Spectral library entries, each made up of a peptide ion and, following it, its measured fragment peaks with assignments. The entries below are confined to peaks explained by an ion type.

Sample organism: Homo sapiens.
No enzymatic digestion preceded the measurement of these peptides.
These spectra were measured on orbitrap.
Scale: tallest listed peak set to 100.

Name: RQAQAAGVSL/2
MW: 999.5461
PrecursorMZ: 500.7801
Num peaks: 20
72.082 54 V immonium
86.097 27 L/I immonium
132.102 35 y1
201.123 11 y2-H2O
219.134 98 y2
226.119 4 int GVS-H2O
244.129 5 int GVS
278.154 5 b5 2+
313.673 6 b6 2+
342.182 12 b7 2+
484.263 6 b4
555.300 20 b5
598.343 7 a6
626.336 27 b6
683.359 100 b7
754.433 83 a8
782.426 67 b8
841.461 5 a9
851.449 8 b9-H2O
869.457 7 b9
Confidence: firm

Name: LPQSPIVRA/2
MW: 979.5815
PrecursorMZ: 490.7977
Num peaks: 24
183.149 13 a2
198.124 9 int PQ-CO
211.144 9 b2
216.098 3 int QS
226.119 25 int PQ
246.156 4 y2
278.185 4 y5 2+
295.140 2 int PQS-H2O
298.176 3 int SPI
313.151 9 int PQS
321.192 3 b3-H2O
328.198 2 y3-NH3
345.225 5 y3
376.724 6 y7-H2O 2+
458.309 4 y4
538.335 5 y5-NH3
555.361 58 y5
624.382 4 y6-H2O
642.393 100 y6
752.440 8 y7-H2O
753.425 24 y7-NH3
770.452 81 y7
850.477 17 y8-NH3
867.504 41 y8
Confidence: firm

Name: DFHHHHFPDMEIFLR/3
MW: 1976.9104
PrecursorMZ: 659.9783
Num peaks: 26
110.071 100 H immonium
120.081 71 F immonium
175.119 17 y1
185.092 6 int PD-CO
213.087 10 int PD
235.108 8 a2
247.130 9 int HH-CO
257.140 8 int FH-CO
275.126 20 int HH
285.135 7 int FH
382.152 8 b3-H2O
400.162 13 b3
435.272 6 y3
473.170 7 int PDME
537.220 11 b4
548.356 12 y4
646.285 10 a5
674.279 18 b5
677.400 8 y5
783.345 26 a6
808.439 38 y6
811.339 18 b6
923.464 25 y7
1020.518 80 y8
1167.590 11 y9
1304.651 11 y10
Confidence: firm